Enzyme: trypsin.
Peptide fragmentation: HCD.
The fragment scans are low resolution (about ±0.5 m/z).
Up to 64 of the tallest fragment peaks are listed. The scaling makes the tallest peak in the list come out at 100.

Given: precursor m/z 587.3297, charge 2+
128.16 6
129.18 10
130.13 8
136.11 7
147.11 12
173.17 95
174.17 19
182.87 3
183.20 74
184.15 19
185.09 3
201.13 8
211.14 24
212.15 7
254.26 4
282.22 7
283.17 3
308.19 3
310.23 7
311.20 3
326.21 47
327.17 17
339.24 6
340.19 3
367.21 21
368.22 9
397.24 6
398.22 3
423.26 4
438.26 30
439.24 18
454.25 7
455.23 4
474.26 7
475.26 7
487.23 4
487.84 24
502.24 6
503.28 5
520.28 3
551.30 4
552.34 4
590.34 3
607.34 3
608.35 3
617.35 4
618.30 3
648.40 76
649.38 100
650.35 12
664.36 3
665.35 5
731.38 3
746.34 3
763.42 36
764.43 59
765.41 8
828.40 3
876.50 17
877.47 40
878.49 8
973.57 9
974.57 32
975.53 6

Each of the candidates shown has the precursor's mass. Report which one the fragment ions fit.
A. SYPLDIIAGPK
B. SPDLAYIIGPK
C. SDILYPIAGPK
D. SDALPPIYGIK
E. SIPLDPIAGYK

Choice E (SIPLDPIAGYK). The b and y ion matches total 1 for A, 3 for B, 1 for C, 1 for D and 11 for E.

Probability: 0.99
Fragment ions:
147.11,y1 +K
310.23,y2 +Y
367.21,y3 +G
438.26,y4 +A
551.30,y5 +I
648.40,y6 +P
763.42,y7 +D
876.50,y8 +L
973.57,y9 +P
201.13,b2 +SI
129.18,y1-H2O
746.34,y7-NH3
183.20,b2-H2O
173.17,a2
136.11,imm(Y)